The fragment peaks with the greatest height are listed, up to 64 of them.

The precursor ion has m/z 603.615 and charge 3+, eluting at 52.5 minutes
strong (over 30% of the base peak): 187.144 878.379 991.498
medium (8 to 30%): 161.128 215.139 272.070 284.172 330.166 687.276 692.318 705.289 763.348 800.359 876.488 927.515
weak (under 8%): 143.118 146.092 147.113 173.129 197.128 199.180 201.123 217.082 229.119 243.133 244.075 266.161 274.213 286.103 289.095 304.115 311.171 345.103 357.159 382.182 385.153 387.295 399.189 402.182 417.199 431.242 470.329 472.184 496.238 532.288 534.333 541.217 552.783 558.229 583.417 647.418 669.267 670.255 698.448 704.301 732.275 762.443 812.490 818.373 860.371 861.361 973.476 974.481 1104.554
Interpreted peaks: y1 +K (147.113), y2 +H (284.172), y3 +F (431.242), y4 +T (532.288), y5 +C[+57.0215] (692.318), y6 +A (763.348), y6^2+ (382.182), y7 +D (878.379), y8^2+ +L (496.238), y9 +L (1104.554), y9^2+ (552.783), b2 +QC[+57.0215] (289.095), b3 +L (402.182), b6 +SSE (705.289), b7 +L (818.373), y2-H2O (266.161), y7-H2O (860.371), y7-NH3 (861.361), b2-NH3 (272.070), b3-NH3 (385.153), b4-NH3 (472.184), b5-H2O (558.229), b6-H2O (687.276), b7-H2O (800.359), internal SSE-H2O (286.103), internal SSE (304.115), internal SEL (330.166), internal LSSE (417.199)
Ranking:
- QC[+57.0215]LSSELLDAC[+57.0215]TFHK (0.99)
Mods: carbamidomethylation on C2 and carbamidomethylation on C11 | Monoisotopic mass: 1807.8233 Da | Bond coverage: 11 of 14 | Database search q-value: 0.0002 | Protein match: Inhibitor of carbonic anhydrase (Inhca, Q9DBD0) | Species: Mus musculus | Order taken from the database: Q1-C2, S4-E6

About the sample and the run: The sample material stems from Mus musculus. Sample details: genotype: wild type; material: platelet releasate; treatment: thrombin 0.5 U/ml; time: 5 min; sex: male. Proteins were cut into peptides with trypsin. Fragmentation was carried out by HCD, with Q Exactive HF as the instrument.